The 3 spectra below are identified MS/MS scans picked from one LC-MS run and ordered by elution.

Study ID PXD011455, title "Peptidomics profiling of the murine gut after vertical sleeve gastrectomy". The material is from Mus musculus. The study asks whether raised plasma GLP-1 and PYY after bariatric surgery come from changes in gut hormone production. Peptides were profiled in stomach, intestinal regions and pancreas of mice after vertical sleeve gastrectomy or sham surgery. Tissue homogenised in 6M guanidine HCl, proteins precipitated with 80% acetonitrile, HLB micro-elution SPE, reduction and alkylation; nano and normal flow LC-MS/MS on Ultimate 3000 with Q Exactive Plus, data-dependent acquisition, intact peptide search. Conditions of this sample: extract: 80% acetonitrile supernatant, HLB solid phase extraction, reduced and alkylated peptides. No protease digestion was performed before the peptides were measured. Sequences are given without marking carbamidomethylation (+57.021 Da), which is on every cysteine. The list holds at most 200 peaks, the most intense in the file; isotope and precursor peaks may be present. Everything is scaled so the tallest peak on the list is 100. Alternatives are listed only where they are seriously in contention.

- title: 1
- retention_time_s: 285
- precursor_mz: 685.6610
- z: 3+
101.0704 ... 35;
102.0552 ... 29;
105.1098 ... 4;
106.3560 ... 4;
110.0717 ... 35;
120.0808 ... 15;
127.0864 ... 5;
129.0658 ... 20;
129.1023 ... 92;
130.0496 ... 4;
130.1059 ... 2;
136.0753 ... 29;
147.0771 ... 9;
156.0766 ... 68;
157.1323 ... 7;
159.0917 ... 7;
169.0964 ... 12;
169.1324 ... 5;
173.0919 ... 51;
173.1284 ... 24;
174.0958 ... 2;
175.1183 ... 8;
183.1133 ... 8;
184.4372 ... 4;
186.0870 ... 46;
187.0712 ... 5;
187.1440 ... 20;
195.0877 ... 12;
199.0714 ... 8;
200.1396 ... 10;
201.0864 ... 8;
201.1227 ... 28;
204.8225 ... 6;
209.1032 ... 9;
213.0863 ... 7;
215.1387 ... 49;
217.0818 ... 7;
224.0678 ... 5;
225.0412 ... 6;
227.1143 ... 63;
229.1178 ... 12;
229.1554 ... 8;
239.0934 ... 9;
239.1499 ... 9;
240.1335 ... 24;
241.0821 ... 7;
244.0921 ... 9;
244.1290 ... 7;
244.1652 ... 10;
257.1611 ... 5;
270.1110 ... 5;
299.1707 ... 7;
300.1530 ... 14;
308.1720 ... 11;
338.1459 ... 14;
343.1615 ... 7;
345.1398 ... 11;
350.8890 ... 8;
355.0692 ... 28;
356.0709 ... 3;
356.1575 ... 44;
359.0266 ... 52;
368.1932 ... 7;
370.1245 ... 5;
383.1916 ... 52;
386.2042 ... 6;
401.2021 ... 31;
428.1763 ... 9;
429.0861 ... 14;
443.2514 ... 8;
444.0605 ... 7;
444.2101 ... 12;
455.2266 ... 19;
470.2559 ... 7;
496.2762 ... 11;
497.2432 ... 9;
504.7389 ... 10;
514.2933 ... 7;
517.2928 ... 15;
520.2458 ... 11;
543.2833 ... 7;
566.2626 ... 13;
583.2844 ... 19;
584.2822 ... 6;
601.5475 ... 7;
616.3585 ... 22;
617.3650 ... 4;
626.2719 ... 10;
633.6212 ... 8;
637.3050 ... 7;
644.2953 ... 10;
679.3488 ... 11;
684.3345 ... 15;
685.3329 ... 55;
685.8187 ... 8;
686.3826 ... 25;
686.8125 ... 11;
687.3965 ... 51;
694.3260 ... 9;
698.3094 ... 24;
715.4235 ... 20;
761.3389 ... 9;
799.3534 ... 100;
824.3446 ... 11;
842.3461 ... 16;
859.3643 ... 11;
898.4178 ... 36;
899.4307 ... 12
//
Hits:
1. QKQEEESLGQVTDQVEAH (prob. 0.99)
PTMs: none; Molecular formula: C84H135N25O35; Precursor error: +2.9 ppm; Species: Mus musculus; Measured neutral mass: 2053.961 Da
Interpreted peaks:
799.3534	y7
156.0766	y1
227.1143	y2
356.1575	y3
898.4178	y8
110.0717	imm H
101.0704	a1
102.0552	imm E
698.3094	y6
240.1335	b2-NH3
583.2844	y5
455.2266	y4
842.3461	b7-NH3
120.0808	b2-H2O(2+)
338.1459	y3-H2O
300.1530	internal-VEA
566.2626	y5-NH3
444.2101	internal-QVTD
345.1398	internal-TDQ
504.7389	y9-H2O(2+)
626.2719	b5-NH3
239.1499	b2-H2O
497.2432	b4-NH3
209.1032	y2-H2O
368.1932	b3-NH3
343.1615	internal-DQV
299.1707	internal-LGQ
386.2042	internal-KQE
584.2822	y5 isotope
257.1611	b2

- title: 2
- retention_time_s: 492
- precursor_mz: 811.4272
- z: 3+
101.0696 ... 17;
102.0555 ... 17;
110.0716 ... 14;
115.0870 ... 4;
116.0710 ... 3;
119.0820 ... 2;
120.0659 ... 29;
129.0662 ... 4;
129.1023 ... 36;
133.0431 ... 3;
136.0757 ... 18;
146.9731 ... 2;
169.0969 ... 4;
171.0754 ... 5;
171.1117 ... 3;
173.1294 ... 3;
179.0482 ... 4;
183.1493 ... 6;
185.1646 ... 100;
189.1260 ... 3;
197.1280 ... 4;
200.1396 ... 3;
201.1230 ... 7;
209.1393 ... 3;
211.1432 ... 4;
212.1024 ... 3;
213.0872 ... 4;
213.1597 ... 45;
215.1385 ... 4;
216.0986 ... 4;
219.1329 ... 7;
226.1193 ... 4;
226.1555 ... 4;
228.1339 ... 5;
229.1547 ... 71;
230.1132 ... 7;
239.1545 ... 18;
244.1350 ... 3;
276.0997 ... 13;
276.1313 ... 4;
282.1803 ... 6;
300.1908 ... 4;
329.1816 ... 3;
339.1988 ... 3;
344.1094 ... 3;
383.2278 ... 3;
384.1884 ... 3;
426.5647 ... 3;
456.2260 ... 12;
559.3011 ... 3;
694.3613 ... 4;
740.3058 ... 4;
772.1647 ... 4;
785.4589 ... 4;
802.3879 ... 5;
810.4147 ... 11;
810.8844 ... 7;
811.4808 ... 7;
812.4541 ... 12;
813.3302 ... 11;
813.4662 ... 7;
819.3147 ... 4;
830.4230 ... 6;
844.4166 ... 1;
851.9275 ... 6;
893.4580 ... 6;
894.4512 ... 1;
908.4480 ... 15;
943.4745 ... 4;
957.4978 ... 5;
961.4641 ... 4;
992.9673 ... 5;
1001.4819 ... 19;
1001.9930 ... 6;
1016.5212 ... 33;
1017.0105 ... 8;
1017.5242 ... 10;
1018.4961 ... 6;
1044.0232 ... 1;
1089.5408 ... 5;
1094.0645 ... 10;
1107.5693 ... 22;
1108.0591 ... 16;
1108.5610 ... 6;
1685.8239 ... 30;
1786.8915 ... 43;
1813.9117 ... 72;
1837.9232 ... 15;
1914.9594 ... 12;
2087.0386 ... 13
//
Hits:
1. VLSTPPHVQVGDIQMRPTEQVT (prob. 0.90)
PTMs: none; Molecular formula: C105H174N30O34S; Precursor error: +2.8 ppm; Species: Mus musculus; Measured neutral mass: 2431.260 Da
Interpreted peaks:
185.1646	a2
213.1597	b2
1016.5212	y18(2+)
120.0659	y1
1107.5693	b20(2+)
102.0555	y1-H2O
101.0696	imm Q
1837.9232	y16
110.0716	imm H
219.1329	y2
201.1230	y2-H2O
830.4230	y7
282.1803	b3-H2O
1089.5408	y9
961.4641	y8
300.1908	b3
943.4745	y8-H2O
383.2278	b4-H2O
559.3011	internal-PPHVQ
329.1816	y3-H2O

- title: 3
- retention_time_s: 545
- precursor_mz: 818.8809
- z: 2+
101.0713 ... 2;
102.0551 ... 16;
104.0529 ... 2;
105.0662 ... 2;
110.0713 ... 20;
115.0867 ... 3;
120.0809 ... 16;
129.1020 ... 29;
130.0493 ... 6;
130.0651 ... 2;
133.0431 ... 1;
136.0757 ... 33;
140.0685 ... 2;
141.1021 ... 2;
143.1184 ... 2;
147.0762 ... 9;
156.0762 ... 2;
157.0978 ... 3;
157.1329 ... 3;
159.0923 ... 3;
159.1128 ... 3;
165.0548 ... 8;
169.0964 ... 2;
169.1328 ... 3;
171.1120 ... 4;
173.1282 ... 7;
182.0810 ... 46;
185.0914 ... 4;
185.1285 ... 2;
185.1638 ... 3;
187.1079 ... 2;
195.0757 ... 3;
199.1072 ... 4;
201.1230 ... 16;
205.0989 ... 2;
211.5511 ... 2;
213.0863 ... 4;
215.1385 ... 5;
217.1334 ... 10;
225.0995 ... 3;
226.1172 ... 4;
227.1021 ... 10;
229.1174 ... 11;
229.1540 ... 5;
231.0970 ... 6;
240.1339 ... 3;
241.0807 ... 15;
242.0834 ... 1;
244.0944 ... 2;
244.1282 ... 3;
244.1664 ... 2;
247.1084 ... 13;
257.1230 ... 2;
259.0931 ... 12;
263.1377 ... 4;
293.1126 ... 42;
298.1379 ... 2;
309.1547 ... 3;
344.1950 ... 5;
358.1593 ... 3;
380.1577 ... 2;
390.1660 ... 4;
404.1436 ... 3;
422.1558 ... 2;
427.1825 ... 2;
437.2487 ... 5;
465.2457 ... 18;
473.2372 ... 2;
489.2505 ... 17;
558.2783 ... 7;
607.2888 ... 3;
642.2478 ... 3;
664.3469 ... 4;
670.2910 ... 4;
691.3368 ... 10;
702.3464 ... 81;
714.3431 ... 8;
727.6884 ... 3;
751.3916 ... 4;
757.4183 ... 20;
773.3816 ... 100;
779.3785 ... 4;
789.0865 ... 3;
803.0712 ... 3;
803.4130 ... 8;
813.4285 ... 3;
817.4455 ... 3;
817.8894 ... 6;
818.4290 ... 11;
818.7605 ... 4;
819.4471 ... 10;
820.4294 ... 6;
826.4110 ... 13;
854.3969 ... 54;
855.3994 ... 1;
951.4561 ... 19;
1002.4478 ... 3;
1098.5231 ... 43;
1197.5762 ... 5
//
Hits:
1. LVDHPEYPFVEEY (prob. 0.99)
PTMs: none; Molecular formula: C78H105N15O24; Precursor error: +1.0 ppm; Species: Mus musculus; Measured neutral mass: 1635.747 Da
Interpreted peaks:
854.3969	b7
182.0810	y1
1098.5231	b9
293.1126	y2-H2O
136.0757	imm Y
110.0713	imm H
951.4561	b8
465.2457	b4
120.0809	imm F
102.0551	imm E
826.4110	a7
691.3368	b6
1197.5762	b10
437.2487	a4
344.1950	internal-PFV
390.1660	internal-PEY
185.1638	a2
358.1593	internal-VEE
422.1558	y3-H2O
473.2372	internal-PFVE
855.3994	b7 isotope